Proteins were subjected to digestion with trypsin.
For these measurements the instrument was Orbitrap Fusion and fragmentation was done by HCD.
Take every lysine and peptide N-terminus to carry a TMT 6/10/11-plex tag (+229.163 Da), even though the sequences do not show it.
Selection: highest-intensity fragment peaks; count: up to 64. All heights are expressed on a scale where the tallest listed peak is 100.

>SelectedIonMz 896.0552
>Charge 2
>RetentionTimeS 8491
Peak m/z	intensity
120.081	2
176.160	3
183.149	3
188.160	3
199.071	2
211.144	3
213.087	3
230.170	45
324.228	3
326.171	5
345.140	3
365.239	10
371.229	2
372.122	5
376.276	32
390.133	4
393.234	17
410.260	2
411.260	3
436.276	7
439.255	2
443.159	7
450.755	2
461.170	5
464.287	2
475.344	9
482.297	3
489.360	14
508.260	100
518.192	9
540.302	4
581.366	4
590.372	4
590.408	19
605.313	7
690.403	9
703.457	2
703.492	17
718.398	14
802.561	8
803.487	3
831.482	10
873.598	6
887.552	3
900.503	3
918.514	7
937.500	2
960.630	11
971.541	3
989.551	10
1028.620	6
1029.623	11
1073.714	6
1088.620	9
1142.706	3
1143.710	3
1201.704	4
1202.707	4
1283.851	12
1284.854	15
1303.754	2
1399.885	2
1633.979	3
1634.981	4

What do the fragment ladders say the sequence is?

Precursor m/z 896.0552, charge 2+, neutral mass 1790.096 Da.

y series, read from the C-terminus, starting from water plus a proton (19.018):
y1 376.276: +357.258 = K(+229.16)
y2 489.360: +113.084 = L/I
y3 590.408: +101.048 = T
y4 703.492: +113.084 = L/I
y5 802.561: +99.069 = V
y6 873.598: +71.037 = A
y7 960.630: +87.032 = S
y8 1073.714: +113.084 = L/I
y10 1283.851: +210.137 = a gap that may be L/I + P (this step gives no order)
Step from the last y ion to MH+: 507.25 = a gap that may be D + Y, or F + M, or M + M(+15.99), after taking off the terminal +229.16 (this step gives no order)

Starting from a proton (1.007), the b series reads from the N-terminus:
b1 393.234: +392.227 = Y with the terminal +229.16
b2 508.260: +115.026 = D
b3 605.313: +97.053 = P
b4 718.398: +113.085 = L/I
b5 831.482: +113.084 = L/I
b6 918.514: +87.032 = S
b7 989.551: +71.037 = A
b8 1088.620: +99.069 = V
b9 1201.704: +113.084 = L/I
From the last b ion to the whole peptide (MH+, less water): 571.39 = a gap that this step does not resolve

Answer: the peptide is YDPILSAVLTLK, with calculated mass 1790.096 Da. The steps do not tell L from I, so the letters chosen there are not shown by the ladders.

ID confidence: 99%
Matched peaks: internal PI-CO at 183.149, internal PI at 211.144, internal DP at 213.087, whole tag at 230.170, internal PIL at 324.228, internal DPI at 326.171, a1 at 365.239, internal LSAV at 371.229, y1 at 376.276, b1 at 393.234, internal PILS at 411.260, internal DPIL at 439.255, internal PILSA at 482.297, y2 at 489.360, b2 at 508.260, internal PILSAV at 581.366, y3 at 590.408, b3 at 605.313, a4 at 690.403, y4 at 703.492, b4 at 718.398, y5 at 802.561, a5 at 803.487, b5 at 831.482, y6 at 873.598, b6-H2O at 900.503, b6 at 918.514, y7 at 960.630, b7-H2O at 971.541, b7 at 989.551, y8 at 1073.714, b8 at 1088.620, b9 at 1201.704, b9 M+1 at 1202.707, y10 at 1283.851, y10 M+1 at 1284.854